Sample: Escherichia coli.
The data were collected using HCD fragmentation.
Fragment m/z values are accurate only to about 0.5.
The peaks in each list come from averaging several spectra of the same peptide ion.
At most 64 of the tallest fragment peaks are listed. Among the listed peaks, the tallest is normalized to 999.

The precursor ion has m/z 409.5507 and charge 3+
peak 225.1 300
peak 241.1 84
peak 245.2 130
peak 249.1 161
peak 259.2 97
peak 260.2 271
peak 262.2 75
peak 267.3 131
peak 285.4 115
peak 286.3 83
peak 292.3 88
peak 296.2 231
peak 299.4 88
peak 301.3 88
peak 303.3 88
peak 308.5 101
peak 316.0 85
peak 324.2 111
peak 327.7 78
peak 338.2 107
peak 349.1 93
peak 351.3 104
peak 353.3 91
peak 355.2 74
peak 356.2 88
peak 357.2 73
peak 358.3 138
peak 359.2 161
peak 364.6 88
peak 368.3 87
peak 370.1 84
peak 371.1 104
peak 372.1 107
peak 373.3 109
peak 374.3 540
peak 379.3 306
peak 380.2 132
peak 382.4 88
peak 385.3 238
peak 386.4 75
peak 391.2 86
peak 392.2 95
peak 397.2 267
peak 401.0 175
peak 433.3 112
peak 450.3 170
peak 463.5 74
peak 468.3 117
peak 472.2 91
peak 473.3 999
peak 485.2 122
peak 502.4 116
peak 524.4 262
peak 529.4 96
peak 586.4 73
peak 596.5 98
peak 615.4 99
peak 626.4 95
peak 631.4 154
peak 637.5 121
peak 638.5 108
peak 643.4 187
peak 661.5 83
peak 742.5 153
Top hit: SHATAQEEILK
Confidence in the match: near certain
Alternatives: -
Modified residues: none
Bond coverage: 8 of 10
Protein: RNA polymerase sigma factor RpoD (rpoD, P00579)
Location: 241-251
Taxon: Escherichia coli
Order taken from the database: S1-H2, L10-K11
Fragment matches:
225.1 → b2
260.2 → y2
296.2 → b3
373.3 → y3
379.3 → b4-H2O
397.2 → b4
468.3 → b5
502.4 → y4
631.4 → y5